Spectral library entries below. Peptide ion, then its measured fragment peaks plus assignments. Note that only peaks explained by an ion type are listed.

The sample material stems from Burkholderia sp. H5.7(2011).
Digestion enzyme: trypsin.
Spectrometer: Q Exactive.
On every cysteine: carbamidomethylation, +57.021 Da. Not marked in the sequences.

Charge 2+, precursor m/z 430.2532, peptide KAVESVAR
{72.082, 8} "imm(V)"
{84.081, 100} "imm(K-NH3)"
{101.108, 9} "a1"
{158.093, 2} "y1-NH3"
{175.119, 9} "y1"
{182.129, 2} "b2-H2O"
{183.113, 8} "b2-NH3"
{200.140, 7} "b2"
{246.156, 2} "y2"
{281.197, 2} "b3-H2O"
{299.209, 1} "b3"
{432.256, 11} "y4"
{561.301, 11} "y5"
{660.369, 13} "y6"
{731.400, 8} "y7"
Certainty: high

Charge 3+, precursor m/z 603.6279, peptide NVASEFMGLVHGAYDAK
{129.103, 15} "y1-H2O"
{130.086, 6} "y1-NH3"
{136.076, 3} "imm(Y)"
{141.066, 3} "internal AS-H2O"
{143.118, 9} "internal VA-CO"
{147.113, 11} "y1"
{159.077, 7} "internal AS"
{171.113, 6} "internal VA"
{186.124, 100} "a2"
{189.087, 3} "internal SE-CO"
{200.140, 2} "y2-H2O"
{214.119, 35} "b2"
{217.082, 8} "internal SE"
{218.150, 29} "y2"
{268.129, 5} "b3-NH3"
{270.109, 11} "internal ASE-H2O"
{277.121, 2} "internal EF"
{285.156, 7} "b3"
{288.119, 5} "internal ASE"
{333.180, 3} "y3"
{336.138, 3} "internal FMG"
{364.150, 8} "internal SEF"
{435.189, 3} "internal ASEF"
{496.242, 3} "y4"
{515.769, 3} "y10++"
{567.281, 2} "y5"
{581.291, 6} "y11++"
{624.298, 20} "y6"
{654.824, 9} "y12++"
{761.358, 31} "y7"
{798.379, 6} "y15++"
{860.426, 15} "y8"
{1030.532, 23} "y10"
Certainty: high